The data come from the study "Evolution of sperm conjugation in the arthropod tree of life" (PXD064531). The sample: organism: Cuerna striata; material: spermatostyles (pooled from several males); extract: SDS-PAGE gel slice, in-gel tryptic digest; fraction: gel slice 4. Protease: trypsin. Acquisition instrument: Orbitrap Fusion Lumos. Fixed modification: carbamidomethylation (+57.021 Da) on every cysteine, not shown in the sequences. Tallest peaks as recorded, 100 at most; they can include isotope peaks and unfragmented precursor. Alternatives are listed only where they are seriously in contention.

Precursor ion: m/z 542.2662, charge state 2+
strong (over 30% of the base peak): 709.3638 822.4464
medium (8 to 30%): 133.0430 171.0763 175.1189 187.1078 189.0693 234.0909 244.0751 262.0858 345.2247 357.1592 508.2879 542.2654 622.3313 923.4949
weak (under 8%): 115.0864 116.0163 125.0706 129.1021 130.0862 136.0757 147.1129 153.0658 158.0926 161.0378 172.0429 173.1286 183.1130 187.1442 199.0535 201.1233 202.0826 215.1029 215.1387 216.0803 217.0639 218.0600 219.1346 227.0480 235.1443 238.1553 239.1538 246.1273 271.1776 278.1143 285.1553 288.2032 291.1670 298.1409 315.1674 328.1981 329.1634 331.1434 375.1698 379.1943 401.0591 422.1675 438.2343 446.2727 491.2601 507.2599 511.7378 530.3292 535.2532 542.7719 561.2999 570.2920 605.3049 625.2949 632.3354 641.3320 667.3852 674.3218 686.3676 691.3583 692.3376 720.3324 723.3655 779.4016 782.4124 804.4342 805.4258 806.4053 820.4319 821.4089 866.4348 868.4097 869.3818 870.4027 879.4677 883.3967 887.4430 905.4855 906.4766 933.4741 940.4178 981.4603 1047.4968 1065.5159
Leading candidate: CTLSNYGIR [99%]
Modifications: only the fixed ones
Formula: C45H74N14O15S
Mass error: -0.0 ppm
Share of listed intensity explained: 72%
Cleavages seen: 8 of 8
Precursor neutral mass: 1082.518 Da
Explained peaks: 133.0430 a1, 136.0757 Imm-Y, 158.0926 y1-NH3, 173.1286 internal LS-CO, 175.1189 y1, 183.1130 internal LS-H2O, 187.1442 internal TL-CO, 201.1233 internal LS, 202.0826 internal SN, 215.1387 internal TL, 234.0909 a2, 244.0751 b2-H2O, 262.0858 b2, 271.1776 y2-NH3, 278.1143 internal NY, 288.2032 y2, 315.1674 internal LSN, 328.1981 y3-NH3, 345.2247 y3, 357.1592 b3-H2O, 375.1698 b3, 422.1675 internal SNYG, 491.2601 y4-NH3, 508.2879 y4, 542.2654 precursor++, 542.7719 precursor++ iso1, 605.3049 y5-NH3, 622.3313 y5, 691.3583 y6-H2O, 692.3376 y6-NH3, 709.3638 y6, 804.4342 y7-H2O, 805.4258 y7-NH3, 822.4464 y7, 905.4855 y8-H2O, 906.4766 y8-NH3, 923.4949 y8